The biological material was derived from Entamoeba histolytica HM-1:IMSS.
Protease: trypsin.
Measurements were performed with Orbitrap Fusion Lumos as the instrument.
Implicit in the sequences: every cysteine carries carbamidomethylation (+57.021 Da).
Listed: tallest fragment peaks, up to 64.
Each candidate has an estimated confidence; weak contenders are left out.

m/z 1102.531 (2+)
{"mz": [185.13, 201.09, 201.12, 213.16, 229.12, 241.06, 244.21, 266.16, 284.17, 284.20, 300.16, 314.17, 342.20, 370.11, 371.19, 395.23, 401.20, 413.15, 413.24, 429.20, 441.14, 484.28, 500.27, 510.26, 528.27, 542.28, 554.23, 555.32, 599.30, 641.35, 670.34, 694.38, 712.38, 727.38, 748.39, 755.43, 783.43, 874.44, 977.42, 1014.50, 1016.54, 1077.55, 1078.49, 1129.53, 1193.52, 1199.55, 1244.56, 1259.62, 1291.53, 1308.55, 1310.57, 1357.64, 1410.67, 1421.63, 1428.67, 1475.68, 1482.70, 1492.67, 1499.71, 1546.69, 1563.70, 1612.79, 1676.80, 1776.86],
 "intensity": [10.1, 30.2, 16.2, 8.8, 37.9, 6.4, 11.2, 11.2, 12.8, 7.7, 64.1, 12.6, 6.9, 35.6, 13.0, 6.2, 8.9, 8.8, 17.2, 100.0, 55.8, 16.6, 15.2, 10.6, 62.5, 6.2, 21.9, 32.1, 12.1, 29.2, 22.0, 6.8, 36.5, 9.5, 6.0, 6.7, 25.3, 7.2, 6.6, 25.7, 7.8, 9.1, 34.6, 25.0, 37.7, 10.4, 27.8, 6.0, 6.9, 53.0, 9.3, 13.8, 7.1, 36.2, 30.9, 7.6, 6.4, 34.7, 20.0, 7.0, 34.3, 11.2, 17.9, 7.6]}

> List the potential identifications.
DLAEVLAAIDN[Deamidated]GM[Oxidation]FGDASIHK 0.99

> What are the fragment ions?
{"284.17": "y2", "484.28": "y4", "555.32": "y5", "670.34": "y6", "727.38": "y7", "874.44": "y8", "1078.49": "y10", "1193.52": "y11", "1308.55": "y12", "1421.63": "y13", "1492.67": "y14", "1563.70": "y15", "1676.80": "y16", "229.12": "b2", "300.16": "b3", "429.20": "b4", "528.27": "b5", "641.35": "b6", "712.38": "b7", "783.43": "b8", "266.16": "y2-H2O", "1014.50": "y10-CH4SO", "1129.53": "y11-CH4SO", "1244.56": "y12-CH4SO", "1291.53": "y12-NH3", "1357.64": "y13-CH4SO", "1428.67": "y14-CH4SO", "1499.71": "y15-CH4SO", "1546.69": "y15-NH3", "1612.79": "y16-CH4SO", "510.26": "b5-H2O", "694.38": "b7-H2O", "201.12": "a2", "401.20": "a4", "500.27": "a5", "755.43": "a8", "185.13": "LA internal", "201.09": "AE internal", "213.16": "VL internal", "284.20": "VLA internal", "314.17": "LAE internal", "342.20": "EVL internal", "371.19": "AAID internal", "413.24": "LAEV internal"}